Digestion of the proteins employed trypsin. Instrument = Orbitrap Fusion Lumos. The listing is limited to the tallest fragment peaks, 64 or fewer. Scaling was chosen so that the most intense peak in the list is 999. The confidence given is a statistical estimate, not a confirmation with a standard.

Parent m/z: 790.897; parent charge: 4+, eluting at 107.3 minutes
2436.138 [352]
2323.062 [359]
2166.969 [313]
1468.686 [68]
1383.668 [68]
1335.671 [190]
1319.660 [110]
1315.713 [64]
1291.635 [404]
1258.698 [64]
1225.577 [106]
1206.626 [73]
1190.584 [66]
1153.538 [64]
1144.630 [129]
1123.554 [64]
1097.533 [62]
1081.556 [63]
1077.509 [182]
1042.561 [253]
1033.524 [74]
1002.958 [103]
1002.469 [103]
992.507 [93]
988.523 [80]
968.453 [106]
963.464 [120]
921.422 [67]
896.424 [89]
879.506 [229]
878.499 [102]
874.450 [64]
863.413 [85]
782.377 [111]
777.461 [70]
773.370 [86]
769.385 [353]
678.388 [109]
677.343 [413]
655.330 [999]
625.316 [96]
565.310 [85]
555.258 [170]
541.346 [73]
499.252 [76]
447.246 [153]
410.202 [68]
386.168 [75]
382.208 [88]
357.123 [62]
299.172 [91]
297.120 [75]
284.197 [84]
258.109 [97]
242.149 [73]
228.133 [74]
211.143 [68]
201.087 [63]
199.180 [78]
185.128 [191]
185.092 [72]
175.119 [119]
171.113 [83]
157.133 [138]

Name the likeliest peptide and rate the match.
* IAEGAGLILGVYYDEKDYLNH(+57.02)TIC(+57.02)FTK - probable, 90%

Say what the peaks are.
157.13	a_2
185.13	b_2
242.15	internal AGL
258.11	internal AEG
284.20	internal GLI
299.17	internal GAGL
499.25	b_6
555.26	y_4
677.34	y_10 2+
769.39	y_6
863.41	y_13 2+
963.46	y_7
1002.47	y_15 2+
1033.52	b_19-H2O 2+
1077.51	y_8
1153.54	y_18-NH3 2+
1190.58	y_9
1383.67	b_24 2+
1468.69	y_11
2166.97	y_16
2323.06	y_18
2436.14	y_19

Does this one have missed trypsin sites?
The number of missed sites is 1: after K16.

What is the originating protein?
Cytosol aminopeptidase (g.25466, A0A1B6F785, Cuerna arida), residues 52 to 78.